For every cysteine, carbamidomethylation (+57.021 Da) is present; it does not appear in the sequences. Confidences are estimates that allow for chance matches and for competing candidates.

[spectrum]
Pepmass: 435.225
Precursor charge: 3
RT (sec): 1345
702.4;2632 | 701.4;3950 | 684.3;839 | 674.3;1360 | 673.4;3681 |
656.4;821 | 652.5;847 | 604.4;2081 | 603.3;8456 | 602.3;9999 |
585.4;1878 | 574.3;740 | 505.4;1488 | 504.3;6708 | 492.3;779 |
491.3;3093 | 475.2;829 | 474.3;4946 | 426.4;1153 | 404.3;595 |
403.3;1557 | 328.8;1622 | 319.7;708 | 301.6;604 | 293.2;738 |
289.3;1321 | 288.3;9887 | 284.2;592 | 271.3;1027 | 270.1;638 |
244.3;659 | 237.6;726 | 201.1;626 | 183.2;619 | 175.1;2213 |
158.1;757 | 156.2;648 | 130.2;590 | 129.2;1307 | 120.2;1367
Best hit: SRN(deam)DQVVTDLR
Assignment confidence: 0.95
Could also be: none
Modifications: deamidation on N3 | Formula: C52H90N18O21 | Calculated mass: 1302.6528 Da | Bonds covered: 8 of 10 | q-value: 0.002 | Protein: Argininosuccinate lyase (ASL, P04424) | Location: 112-122 | Precursor neutral mass: 1302.653 Da | Order not fixed by the main ion series: S1-R2, N3-D4
Peak assignments: 175.1 y1; 288.3 y2; 403.3 y3; 504.3 y4; 244.3 b2; 474.3 b4; 237.6 b4^2; 602.3 b5; 701.4 b6; 158.1 y1-NH3; 270.1 y2-H2O; 271.3 y2-NH3; 585.4 y5-H2O; 684.3 b6-NH3 or y6-H2O; 404.3 y3 iso1; 475.2 b4 iso1; 505.4 y4 iso1

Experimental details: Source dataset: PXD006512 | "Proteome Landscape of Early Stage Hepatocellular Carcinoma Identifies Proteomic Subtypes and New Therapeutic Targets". Organism: Homo sapiens. The peptides result from digestion with trypsin. Data were collected with HCD fragmentation on Orbitrap Fusion. Fragments were measured at unit resolution, so match them within 0.5 m/z.